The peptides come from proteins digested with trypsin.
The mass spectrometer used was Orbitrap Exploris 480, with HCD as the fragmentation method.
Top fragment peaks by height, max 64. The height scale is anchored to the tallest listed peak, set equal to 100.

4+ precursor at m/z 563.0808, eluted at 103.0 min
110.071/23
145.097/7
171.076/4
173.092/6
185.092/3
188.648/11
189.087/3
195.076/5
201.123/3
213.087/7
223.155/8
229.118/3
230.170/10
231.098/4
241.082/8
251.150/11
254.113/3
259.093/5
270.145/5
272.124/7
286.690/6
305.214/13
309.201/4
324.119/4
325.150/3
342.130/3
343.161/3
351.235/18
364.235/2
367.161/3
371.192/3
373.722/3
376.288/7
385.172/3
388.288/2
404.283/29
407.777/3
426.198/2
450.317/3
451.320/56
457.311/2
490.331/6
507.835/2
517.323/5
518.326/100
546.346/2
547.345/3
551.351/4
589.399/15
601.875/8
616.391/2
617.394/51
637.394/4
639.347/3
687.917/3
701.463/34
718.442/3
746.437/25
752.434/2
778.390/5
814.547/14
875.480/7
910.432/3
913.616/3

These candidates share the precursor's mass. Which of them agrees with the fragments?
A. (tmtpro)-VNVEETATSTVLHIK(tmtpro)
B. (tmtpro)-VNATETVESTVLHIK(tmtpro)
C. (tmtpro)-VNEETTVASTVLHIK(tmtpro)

The answer is A. Number of matched b and y ions: 18 for A, 12 for B and 12 for C.

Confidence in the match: 99%
Matched peaks: immonium H = 110.071, int TA-CO = 145.097, int TS-H2O = 171.076, int TA = 173.092, int TS = 189.087, int TV = 201.123, int ET-H2O = 213.087, int LH-CO = 223.155, int VE = 229.118, int ET = 231.098, int EE-H2O = 241.082, int LH = 251.150, int EE = 259.093, tag ion = 305.214, int NVE-H2O = 325.150, int NVE = 343.161, y3++ = 351.235, int LHI = 364.235, a1 = 376.288, b1 = 404.283, y4++ = 407.777, y1 = 451.320, y5++ = 457.311, a2 = 490.331, y6++ = 507.835, b2 = 518.326, y7++ = 551.351, a3 = 589.399, y8++ = 601.875, b3 = 617.394, y9++ = 637.394, y10++ = 687.917, y3 = 701.463, a4 = 718.442, b4 = 746.437, y11++ = 752.434, y4 = 814.547, b5 = 875.480, y5 = 913.616